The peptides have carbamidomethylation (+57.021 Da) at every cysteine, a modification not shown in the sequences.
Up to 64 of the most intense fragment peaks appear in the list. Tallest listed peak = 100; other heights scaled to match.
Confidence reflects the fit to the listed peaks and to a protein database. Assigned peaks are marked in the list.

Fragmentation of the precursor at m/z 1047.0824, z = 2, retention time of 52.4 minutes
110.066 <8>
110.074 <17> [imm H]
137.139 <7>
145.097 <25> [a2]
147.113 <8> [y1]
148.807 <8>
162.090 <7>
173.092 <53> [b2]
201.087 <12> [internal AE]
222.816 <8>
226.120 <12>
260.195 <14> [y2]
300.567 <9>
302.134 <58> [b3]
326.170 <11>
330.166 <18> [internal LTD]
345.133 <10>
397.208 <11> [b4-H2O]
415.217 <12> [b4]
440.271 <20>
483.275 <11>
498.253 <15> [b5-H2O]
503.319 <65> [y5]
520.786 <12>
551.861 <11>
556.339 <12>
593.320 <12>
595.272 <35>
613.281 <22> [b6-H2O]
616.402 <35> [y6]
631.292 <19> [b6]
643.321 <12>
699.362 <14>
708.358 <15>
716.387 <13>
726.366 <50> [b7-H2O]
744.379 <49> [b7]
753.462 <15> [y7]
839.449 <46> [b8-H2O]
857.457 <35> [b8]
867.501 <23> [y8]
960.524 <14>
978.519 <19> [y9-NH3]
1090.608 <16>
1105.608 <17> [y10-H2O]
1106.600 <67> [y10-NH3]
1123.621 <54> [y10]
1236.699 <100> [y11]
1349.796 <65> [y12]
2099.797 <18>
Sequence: TAELTDLLIQQNHIGSVIK
Reliability: confident
Calculated monoisotopic mass: 2092.1528 Da; Intensity explained: 76%; Bond coverage: 13 of 18; Neutral mass: 2092.150 Da; Order not shown by the fragments: T1-A2, T5-D6, G15-V17

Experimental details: Taxon: Homo sapiens. These are HCD spectra.